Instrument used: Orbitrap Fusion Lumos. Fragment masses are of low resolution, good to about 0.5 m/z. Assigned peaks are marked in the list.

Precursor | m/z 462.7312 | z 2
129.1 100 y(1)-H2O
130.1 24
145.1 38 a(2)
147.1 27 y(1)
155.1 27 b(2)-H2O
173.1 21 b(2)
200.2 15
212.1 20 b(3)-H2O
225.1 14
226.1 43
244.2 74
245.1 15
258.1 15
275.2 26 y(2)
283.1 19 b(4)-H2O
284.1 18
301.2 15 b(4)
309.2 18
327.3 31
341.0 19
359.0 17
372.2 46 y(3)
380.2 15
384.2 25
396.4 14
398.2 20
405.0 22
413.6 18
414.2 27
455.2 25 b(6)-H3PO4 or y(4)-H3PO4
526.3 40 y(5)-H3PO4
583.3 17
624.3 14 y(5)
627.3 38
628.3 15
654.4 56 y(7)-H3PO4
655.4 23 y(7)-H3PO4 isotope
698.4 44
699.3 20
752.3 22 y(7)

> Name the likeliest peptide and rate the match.
1. ATGAAT[Phospho]PKK: 0.90
2. KPTAAGT[Phospho]AK: 0.05

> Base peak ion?
m/z 129.1 is due to y(1)-H2O, that is, the last residue (K), charge 1+ after loss of water.

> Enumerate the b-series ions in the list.
b2 and b4.